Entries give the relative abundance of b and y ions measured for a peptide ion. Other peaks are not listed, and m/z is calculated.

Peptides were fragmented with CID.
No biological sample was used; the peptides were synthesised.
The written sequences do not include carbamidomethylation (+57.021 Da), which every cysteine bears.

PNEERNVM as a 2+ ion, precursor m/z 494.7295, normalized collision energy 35
150.058 6 y1
212.103 18 b2
249.127 3 y2
313.648 2 b5++
341.146 12 b3
363.170 2 y3
370.670 28 b6++
389.182 7 y6++
420.204 100 b7++
470.188 6 b4
519.271 10 y4
626.289 5 b5
648.313 19 y5
740.332 14 b6
777.356 37 y6
839.401 16 b7
891.399 23 y7

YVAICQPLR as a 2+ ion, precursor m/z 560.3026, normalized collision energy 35
175.119 2 y1
263.139 29 b2
334.176 22 b3
337.176 3 y5++
385.256 13 y3
429.237 22 y7++
447.260 14 b4
478.771 4 y8++
513.314 13 y4
607.291 5 b5
673.345 52 y5
735.349 7 b6
786.429 28 y6
857.466 100 y7
945.486 4 b8

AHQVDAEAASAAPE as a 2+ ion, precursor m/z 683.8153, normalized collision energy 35
245.113 45 y2
316.150 7 y3
387.187 1 y4
474.219 3 y5
526.244 3 b11++
545.257 2 y6
561.762 10 b12++
610.289 8 b13++
616.294 3 y7
622.294 2 b6
648.297 2 y13++
745.336 1 y8
751.337 4 b7
816.373 1 y9
822.374 4 b8
893.411 11 b9
980.443 4 b10
1051.480 10 b11
1122.517 100 b12